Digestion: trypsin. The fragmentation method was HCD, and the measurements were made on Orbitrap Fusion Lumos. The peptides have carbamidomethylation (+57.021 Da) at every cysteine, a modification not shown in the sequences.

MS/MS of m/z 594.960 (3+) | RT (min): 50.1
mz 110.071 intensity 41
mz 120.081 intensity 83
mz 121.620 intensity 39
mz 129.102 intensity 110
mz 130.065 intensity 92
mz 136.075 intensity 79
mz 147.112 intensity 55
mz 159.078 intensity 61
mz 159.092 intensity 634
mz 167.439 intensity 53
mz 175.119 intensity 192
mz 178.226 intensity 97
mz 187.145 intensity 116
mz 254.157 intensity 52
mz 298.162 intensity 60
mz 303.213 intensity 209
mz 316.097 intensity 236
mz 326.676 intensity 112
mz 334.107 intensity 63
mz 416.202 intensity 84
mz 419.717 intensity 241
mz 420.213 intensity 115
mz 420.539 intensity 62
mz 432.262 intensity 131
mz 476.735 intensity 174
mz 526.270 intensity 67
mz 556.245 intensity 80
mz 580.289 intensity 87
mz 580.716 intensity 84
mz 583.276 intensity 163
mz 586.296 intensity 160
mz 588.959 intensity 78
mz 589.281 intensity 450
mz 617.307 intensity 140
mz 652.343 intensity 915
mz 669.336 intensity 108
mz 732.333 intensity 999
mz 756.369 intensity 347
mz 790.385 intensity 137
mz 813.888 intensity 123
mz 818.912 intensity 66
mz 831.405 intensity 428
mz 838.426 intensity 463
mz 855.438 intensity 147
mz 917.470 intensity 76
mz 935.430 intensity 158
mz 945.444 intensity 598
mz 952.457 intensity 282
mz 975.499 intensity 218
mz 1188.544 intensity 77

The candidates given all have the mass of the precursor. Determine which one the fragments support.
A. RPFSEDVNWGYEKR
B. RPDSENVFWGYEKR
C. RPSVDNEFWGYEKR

A
Matching b and y ions: 19 for A, 12 for B and 13 for C.

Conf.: 99%
Identified fragments: 175.119 y1 +R, 303.213 y2 +K, 432.262 y3 +E, 298.162 y4++ +Y, 652.343 y5 +G, 326.676 y5++, 838.426 y6 +W, 419.717 y6++, 952.457 y7 +N, 476.735 y7++, 526.270 y8++ +V, 813.888 y13++, 254.157 b2 +RP, 617.307 b5 +FSE, 732.333 b6 +D, 831.405 b7 +V, 416.202 b7++, 945.444 b8 +N, 1188.544 b10 +WG, 935.430 y7-NH3, 588.959 p-H2O+++, 589.281 p-NH3+++, 120.081 immonium F, 136.075 immonium Y, 159.092 immonium W